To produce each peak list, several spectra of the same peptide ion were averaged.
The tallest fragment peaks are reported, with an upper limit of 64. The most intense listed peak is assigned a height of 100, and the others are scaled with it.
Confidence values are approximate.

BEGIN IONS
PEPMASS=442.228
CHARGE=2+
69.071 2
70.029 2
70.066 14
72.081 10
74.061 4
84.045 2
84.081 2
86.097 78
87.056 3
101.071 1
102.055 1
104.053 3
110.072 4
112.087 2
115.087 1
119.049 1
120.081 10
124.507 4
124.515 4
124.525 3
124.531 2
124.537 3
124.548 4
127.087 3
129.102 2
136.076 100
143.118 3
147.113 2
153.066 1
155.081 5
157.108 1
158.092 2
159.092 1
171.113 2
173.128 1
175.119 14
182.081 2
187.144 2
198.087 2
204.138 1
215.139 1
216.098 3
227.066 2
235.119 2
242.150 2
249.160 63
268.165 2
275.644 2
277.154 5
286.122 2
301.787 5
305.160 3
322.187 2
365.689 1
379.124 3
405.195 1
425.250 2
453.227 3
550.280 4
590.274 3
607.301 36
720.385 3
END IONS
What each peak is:
| m/z | ion |
|---|---|
| 70.066 | P immonium |
| 86.097 | L/I immonium |
| 104.053 | M immonium |
| 112.087 | R-17 immonium |
| 120.081 | F immonium |
| 127.087 | internal GP-28 |
| 136.076 | Y immonium |
| 143.118 | internal IG-28 |
| 155.081 | internal GP |
| 157.108 | y1-18 |
| 158.092 | y1-17 |
| 171.113 | internal IG |
| 175.119 | y1 |
| 249.160 | a2 |
| 268.165 | internal IGP |
| 275.644 | y4^2 |
| 277.154 | b2 |
| 286.122 | internal GPM |
| 305.160 | y2-17 |
| 322.187 | y2 |
| 453.227 | y3 |
| 550.280 | y4 |
| 590.274 | y5-17 |
| 607.301 | y5 |
| 720.385 | y6 |
Peptide candidates:
#1 YIGPMFR, probability 0.99
Theoretical neutral mass: 882.4422 Da
Protein match: Histidine--tRNA ligase (hisS, P60906)

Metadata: Sample source (organism): Escherichia coli. Method used for fragmentation: HCD.